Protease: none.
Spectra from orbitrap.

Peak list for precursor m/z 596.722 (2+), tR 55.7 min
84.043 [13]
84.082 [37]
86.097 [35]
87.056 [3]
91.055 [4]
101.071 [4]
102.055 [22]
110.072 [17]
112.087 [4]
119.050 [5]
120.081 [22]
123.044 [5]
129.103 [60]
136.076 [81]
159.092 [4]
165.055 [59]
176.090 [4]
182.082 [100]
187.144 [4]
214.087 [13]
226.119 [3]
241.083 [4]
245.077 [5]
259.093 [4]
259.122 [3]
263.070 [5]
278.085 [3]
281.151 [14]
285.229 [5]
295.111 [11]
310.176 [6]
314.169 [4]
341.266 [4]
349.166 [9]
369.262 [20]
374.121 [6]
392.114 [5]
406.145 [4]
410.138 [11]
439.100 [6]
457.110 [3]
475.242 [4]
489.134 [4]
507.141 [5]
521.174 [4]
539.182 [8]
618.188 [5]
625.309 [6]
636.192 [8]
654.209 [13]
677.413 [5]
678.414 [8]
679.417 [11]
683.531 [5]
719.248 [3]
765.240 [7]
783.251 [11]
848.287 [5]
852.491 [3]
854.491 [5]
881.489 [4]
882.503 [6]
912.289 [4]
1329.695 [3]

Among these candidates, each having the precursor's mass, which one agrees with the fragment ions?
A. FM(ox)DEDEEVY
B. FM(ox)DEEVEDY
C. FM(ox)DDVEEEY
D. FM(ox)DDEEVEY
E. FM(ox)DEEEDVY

A, that is, FM(ox)DEDEEVY. Per candidate, the matched b and y ions number 8 for A, 4 for B, 3 for C, 5 for D and 6 for E.

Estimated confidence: near certain, 99%
Annotation: 84.04 E-H2O immonium | 102.06 E immonium | 120.08 F immonium | 136.08 Y immonium | 182.08 y1 | 281.15 y2 | 295.11 b2 | 374.12 EDE internal | 392.11 M(ox)DE internal | 410.14 b3 | 507.14 M(ox)DED internal | 521.17 b4-H2O | 539.18 b4 | 636.19 b5-H2O | 654.21 b5 | 765.24 b6-H2O | 783.25 b6 | 912.29 b7